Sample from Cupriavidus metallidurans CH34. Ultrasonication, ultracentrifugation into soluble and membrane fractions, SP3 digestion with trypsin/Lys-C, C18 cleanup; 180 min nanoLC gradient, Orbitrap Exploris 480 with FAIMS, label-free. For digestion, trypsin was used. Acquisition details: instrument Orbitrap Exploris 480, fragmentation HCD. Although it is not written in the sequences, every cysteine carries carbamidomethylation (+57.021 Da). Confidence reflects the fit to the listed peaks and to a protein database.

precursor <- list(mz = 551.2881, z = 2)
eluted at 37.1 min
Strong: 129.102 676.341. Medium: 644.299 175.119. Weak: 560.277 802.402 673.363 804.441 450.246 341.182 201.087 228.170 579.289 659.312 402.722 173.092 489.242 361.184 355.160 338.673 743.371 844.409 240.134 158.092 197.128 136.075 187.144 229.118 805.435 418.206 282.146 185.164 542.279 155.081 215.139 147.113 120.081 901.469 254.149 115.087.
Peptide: [Gln->pyro-Glu]-QSVKPEQFR (99%)
Molecular formula: C49H76N14O15
Error: +0.2 ppm
Bonds covered: 5 of 8
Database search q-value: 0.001
Taxon: Cupriavidus metallidurans
Observed mass: 1100.562 Da
Assignments: 120.081 is Imm-F, 158.092 is y1-NH3, 175.119 is y1, 228.170 is int VK, 338.673 is y5^2+, 355.160 is int PEQ, 402.722 is y6^2+, 450.246 is y3, 542.279 is parent-H2O^2+, 579.289 is y4, 659.312 is y5-NH3, 676.341 is y5, 804.441 is y6